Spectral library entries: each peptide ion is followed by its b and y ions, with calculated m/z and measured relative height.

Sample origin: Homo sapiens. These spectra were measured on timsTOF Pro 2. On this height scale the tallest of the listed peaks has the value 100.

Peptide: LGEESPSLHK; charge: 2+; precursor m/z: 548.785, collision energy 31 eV
284.172 55 y2
300.155 48 b3
397.256 37 y3
429.198 15 b4
484.288 14 y4
581.341 94 y5
613.283 31 b6
668.373 100 y6
797.415 24 y7
926.458 16 y8
950.458 26 b9
983.479 37 y9

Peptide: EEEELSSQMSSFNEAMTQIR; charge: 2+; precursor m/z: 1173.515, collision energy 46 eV
259.092 100 b2
288.203 33 y2
388.135 17 b3
416.262 59 y3
517.178 53 b4
517.309 64 y4
630.262 64 b5
648.350 100 y5
717.294 60 b6
719.387 41 y6
932.384 36 b8
962.472 73 y8
1063.425 14 b9
1150.457 14 b10

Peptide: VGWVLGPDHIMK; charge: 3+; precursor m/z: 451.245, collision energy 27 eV
343.176 31 b3
370.692 73 y6 2+
391.237 27 y3
399.202 100 y7 2+
442.245 14 b4
455.744 71 y8 2+
505.279 49 y9 2+
528.296 62 y4
740.376 31 y6
797.397 66 y7
910.482 57 y8
1009.550 73 y9

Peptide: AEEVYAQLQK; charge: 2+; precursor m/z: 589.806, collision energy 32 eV
201.087 26 b2
275.171 22 y2
330.130 43 b3
388.255 40 y3
429.198 37 b4
516.314 53 y4
587.351 14 y5
592.261 14 b5
750.414 100 y6
791.357 12 b7
849.483 30 y7
978.525 52 y8

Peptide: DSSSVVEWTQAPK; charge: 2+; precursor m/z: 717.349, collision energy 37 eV
244.166 52 y2
290.098 78 b3
315.203 29 y3
377.130 38 b4
443.261 95 y4
476.199 52 b5
544.309 65 y5
575.267 66 b6
704.310 29 b7
730.388 100 y6
859.431 70 y7
890.389 27 b8
958.499 71 y8
1057.568 51 y9

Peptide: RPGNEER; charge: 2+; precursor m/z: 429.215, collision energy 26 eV
254.161 16 b2
304.162 14 y2
425.226 42 b4
433.204 57 y3
547.247 75 y4
554.268 100 b5
604.269 56 y5
683.311 48 b6
701.321 77 y6

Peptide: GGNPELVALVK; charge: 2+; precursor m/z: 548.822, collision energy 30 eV
246.181 60 y2
326.146 20 b4
359.265 39 y3
430.302 100 y4
455.188 9 b5
529.371 88 y5
568.273 27 b6
642.455 42 y6
667.341 18 b7
738.378 51 b8
771.497 84 y7
851.462 18 b9
868.550 72 y8

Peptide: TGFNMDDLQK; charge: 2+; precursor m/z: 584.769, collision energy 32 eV
275.171 46 y2
306.145 64 b3
388.255 41 y3
420.188 81 b4
503.282 37 y4
551.228 23 b5
618.309 100 y5
666.255 19 b6
749.350 25 y6
781.282 35 b7
863.393 11 y7
1010.461 10 y8
1067.483 29 y9

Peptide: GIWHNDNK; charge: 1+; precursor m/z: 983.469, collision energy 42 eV
490.226 100 y4
494.251 48 b4
608.294 30 b5
627.284 27 y5
723.321 54 b6
813.364 30 y6
837.364 12 b7

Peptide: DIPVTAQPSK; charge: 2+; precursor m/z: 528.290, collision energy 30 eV
234.145 6 y2
326.171 9 b3
331.198 14 y3
459.256 17 y4
530.293 10 y5
631.341 100 y6
730.409 37 y7
827.462 42 y8

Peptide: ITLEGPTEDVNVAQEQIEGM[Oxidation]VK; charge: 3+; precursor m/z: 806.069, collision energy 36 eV
457.266 100 b4
579.281 49 y5
692.365 59 y6
712.388 53 b7
730.874 59 y13 2+
820.423 41 y7
1148.562 22 y10

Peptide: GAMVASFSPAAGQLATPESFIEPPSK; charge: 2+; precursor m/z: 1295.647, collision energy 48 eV
260.106 15 b3
428.250 96 y4
430.212 82 b5
517.244 63 b6
557.293 55 y5
664.312 15 b7
670.377 29 y6
751.344 100 b8
817.445 45 y7
904.477 19 y8
919.434 14 b10
990.471 15 b11
1130.573 74 y10
1175.551 48 b13
1231.620 30 y11
1288.635 55 b14
1359.673 16 b15
1415.742 34 y13

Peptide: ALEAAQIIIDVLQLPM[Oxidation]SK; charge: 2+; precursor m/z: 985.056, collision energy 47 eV
314.171 56 b3
385.208 40 b4
456.245 59 b5
478.233 78 y4
584.304 62 b6
591.317 100 y5
697.388 55 b7
719.376 24 y6
810.472 43 b8
832.460 10 y7
1046.555 11 y9
1159.639 18 y10
1272.723 9 y11

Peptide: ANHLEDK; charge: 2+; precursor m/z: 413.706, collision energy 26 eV
262.140 70 y2
323.146 83 b3
391.182 44 y3
436.230 32 b4
504.266 100 y4
565.273 21 b5
641.325 81 y5
680.300 17 b6